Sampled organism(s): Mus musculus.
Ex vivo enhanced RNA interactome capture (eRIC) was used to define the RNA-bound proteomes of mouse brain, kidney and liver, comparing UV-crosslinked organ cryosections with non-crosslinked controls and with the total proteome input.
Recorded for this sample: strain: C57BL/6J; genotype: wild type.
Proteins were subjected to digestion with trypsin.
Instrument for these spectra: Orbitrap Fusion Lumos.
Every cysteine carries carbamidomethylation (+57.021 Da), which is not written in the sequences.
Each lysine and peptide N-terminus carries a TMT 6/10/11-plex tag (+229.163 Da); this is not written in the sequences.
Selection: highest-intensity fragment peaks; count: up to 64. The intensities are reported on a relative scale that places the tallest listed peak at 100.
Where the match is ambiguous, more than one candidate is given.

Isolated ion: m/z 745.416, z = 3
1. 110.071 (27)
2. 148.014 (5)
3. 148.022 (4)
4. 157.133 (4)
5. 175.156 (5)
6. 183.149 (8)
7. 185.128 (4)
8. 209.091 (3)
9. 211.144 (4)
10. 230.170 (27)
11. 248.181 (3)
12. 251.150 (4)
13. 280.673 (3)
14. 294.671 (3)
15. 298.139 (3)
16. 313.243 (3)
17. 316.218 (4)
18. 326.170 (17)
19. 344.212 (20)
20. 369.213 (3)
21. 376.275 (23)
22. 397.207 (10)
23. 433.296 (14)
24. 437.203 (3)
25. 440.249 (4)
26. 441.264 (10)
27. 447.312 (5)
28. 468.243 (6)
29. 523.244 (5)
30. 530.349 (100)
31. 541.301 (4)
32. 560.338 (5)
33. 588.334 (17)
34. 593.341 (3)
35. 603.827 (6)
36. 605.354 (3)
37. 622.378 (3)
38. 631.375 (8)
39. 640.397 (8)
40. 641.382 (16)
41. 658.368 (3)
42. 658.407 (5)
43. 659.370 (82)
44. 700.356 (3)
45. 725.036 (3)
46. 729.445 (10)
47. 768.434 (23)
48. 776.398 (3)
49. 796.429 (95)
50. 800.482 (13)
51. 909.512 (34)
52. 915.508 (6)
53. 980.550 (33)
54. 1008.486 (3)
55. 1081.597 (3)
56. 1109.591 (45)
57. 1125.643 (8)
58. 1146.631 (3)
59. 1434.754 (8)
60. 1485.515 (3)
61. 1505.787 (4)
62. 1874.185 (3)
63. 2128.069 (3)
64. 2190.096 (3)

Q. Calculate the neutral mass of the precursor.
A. First m/z − 1.00728, then × 3: 2233.226 Da.

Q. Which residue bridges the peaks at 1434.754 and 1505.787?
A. The gap comes to 71.033. The residue that fits is alanine (A), residue mass 71.037.

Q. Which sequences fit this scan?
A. NPFAHLAEPLDAAQPGK 99%

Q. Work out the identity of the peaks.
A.
- 110.07: Imm-H
- 157.13: internal LA-CO
- 183.15: internal PL-CO
- 185.13: internal LA
- 211.14: internal PL
- 230.17: whole tag
- 251.15: internal HL
- 298.14: internal AEP
- 316.22: a1
- 326.17: internal PLD
- 344.21: b1
- 376.28: y1
- 397.21: internal PLDA
- 433.30: y2
- 441.26: b2
- 468.24: internal PLDAA
- 530.35: y3
- 560.34: a3
- 588.33: b3
- 603.83: b9^2
- 631.38: a4
- 640.40: y4-H2O
- 641.38: y4-NH3
- 658.41: y4
- 659.37: b4
- 729.45: y5
- 768.43: a5
- 796.43: b5
- 800.48: y6
- 909.51: b6
- 915.51: y7
- 980.55: b7
- 1081.60: a8
- 1109.59: b8
- 1125.64: y9
- 1434.75: b11
- 1505.79: b12